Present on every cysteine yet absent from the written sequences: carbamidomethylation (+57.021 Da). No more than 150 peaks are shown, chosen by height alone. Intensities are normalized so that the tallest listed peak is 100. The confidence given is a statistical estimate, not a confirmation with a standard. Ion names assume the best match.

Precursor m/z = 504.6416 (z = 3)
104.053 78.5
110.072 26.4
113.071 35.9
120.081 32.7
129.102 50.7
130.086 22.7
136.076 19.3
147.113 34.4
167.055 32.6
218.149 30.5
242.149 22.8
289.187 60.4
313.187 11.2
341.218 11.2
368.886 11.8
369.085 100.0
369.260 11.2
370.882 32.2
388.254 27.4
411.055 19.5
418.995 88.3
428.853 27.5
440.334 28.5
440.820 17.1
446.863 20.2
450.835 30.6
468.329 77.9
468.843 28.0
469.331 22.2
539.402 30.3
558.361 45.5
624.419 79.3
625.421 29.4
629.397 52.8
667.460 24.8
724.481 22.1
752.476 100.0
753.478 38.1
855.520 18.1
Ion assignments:
  752.48 b8
  624.42 b6
  104.05 Imm-M
  468.33 b4
  289.19 y3
  629.40 y7
  129.10 y1-H2O
  558.36 y6
  753.48 b8 M+1
  147.11 y1
  218.15 y2
  625.42 b6 M+1
  440.33 a4
  388.25 y4
  242.15 AGL internal
  130.09 y1-NH3
  469.33 b4 M+1
  724.48 a8
  369.26 b3
  341.22 AGLV internal
Best match: RIVVVGAGMAGLVAAK - 0.99
PTMs: none; Calculated monoisotopic mass: 1510.9018 Da; Precursor error: +0.8 ppm; Share of listed intensity explained: 58%; Bonds covered: 10 of 15; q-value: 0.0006; Source protein: Amine oxidase (Lao1, A6JZK6); Protein positions: 59-74; Organism: Rattus norvegicus; Precursor neutral mass: 1510.903 Da; Order not shown by the fragments: R1-V3, V5-G6, A7-G8, G11-L12

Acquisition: Origin (species): Rattus norvegicus. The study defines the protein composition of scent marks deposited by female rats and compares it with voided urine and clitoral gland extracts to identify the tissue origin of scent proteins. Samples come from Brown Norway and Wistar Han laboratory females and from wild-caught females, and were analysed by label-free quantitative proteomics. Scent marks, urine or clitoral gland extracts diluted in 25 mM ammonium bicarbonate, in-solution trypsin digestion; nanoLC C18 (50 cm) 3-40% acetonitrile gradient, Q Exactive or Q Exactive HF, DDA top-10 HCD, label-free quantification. Conditions of this sample: method: nanoLC-MS/MS, data-dependent acquisition, label-free. Proteolysis: trypsin.